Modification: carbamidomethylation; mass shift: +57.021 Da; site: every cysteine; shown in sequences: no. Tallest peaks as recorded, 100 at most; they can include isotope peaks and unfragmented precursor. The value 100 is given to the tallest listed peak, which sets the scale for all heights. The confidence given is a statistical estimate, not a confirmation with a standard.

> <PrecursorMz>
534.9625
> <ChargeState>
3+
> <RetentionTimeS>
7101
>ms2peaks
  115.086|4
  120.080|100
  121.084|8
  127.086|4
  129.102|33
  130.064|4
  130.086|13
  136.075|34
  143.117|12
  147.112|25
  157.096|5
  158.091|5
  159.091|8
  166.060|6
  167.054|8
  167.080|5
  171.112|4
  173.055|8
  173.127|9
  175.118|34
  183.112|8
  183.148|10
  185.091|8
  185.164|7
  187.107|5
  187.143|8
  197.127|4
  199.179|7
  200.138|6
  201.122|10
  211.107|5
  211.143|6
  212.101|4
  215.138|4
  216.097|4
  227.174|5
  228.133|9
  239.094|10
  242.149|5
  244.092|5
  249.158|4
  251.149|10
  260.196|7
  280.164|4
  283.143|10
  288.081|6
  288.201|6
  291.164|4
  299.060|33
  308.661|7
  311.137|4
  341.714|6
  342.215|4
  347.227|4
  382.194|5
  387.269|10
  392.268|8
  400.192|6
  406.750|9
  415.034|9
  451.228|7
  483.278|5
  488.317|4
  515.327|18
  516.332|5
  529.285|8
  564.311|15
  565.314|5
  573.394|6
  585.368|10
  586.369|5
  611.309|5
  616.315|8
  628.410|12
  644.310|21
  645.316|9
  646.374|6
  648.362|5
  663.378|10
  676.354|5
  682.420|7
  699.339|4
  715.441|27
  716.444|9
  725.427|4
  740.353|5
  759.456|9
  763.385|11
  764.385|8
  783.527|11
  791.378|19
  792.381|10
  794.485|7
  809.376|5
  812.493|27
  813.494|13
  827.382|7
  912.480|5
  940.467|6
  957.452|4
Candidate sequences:
1) DQRPFFPSLQVIR (firm, 99%)
Formula: C74H115N21O19
Precursor mass error: -1.3 ppm
Matched intensity: 41%
Bond coverage: 10 of 12
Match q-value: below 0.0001
Source protein: SEC24 homolog A, COPII coat complex component (SEC24A, A0A671Y1X2)
Protein positions: 1109-1121
Protein's organism: Sparus aurata
Order taken from the database: D1-Q2, P4-F5
Assigned peaks: 120.080 imm F, 175.118 y1, 715.441 y6, 812.493 y7, 644.310 b5, 791.378 b6, 515.327 y4, 813.494 y7 iso1, 628.410 y5, 763.385 a6, 792.381 b6 iso1, 387.269 y3, 716.444 y6 iso1, 406.750 y7²⁺, 645.316 b5 iso1, 616.315 a5, 764.385 a6 iso1, 121.084 imm F iso1, 529.285 p-NH3³⁺, 794.485 y7-H2O, 400.192 b3, 288.201 y2, 244.092 b2, 158.091 y1-NH3, 516.332 y4 iso1, 216.097 a2, 957.452 b8-H2O

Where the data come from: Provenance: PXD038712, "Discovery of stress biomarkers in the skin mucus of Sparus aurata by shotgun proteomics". The sample is from Sparus aurata. Sample details: material: skin mucus; treatment: hypoxia. Proteins were cut into peptides with trypsin. MS instrument: Q Exactive.